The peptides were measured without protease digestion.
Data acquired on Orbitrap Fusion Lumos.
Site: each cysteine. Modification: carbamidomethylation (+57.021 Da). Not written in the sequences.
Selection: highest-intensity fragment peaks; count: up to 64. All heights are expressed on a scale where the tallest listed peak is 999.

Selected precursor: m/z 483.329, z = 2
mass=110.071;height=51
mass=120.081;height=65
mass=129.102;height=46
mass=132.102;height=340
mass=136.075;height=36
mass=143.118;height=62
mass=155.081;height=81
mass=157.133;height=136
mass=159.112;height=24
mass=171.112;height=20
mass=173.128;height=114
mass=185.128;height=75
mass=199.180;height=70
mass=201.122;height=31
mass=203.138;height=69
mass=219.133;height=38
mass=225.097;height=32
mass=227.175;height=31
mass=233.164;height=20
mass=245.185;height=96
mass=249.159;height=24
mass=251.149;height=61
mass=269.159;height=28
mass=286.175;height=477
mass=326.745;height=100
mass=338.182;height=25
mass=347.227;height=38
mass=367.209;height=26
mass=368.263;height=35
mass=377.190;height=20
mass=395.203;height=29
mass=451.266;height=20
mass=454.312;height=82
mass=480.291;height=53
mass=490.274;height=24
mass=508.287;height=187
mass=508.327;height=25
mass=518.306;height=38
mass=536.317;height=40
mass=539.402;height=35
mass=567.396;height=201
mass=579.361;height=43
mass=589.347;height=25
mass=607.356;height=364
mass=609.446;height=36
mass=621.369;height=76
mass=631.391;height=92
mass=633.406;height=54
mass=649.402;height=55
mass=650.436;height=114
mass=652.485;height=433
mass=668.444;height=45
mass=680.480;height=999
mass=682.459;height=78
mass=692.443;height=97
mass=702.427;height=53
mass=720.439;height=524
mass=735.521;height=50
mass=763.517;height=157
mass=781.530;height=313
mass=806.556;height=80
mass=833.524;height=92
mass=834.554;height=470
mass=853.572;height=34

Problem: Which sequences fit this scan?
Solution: ALLRLLPGL
How sure: almost certain
Lower-ranked matches: -

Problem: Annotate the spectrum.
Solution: y1 132.102; internal-PG 155.081; a2 157.133; y2-H2O 171.112; b2 185.128; internal-LL-CO 199.180; internal-LL 227.175; y3 286.175; b4 454.312; a5 539.402; b5 567.396; a6 652.485; y6 668.444; b6 680.480; y7 781.530; a8 806.556; b8 834.554

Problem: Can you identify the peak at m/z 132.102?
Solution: The peak at m/z 132.102 comes from y1, that is, the last residue (L), charge 1+.

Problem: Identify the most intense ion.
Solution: m/z 680.480 corresponds to b6, i.e. the first 6 residues (ALLRLL), charge 1+.

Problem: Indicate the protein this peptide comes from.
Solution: Negative elongation factor B (NELFB, Q8WX92, Homo sapiens), residues 440 to 448.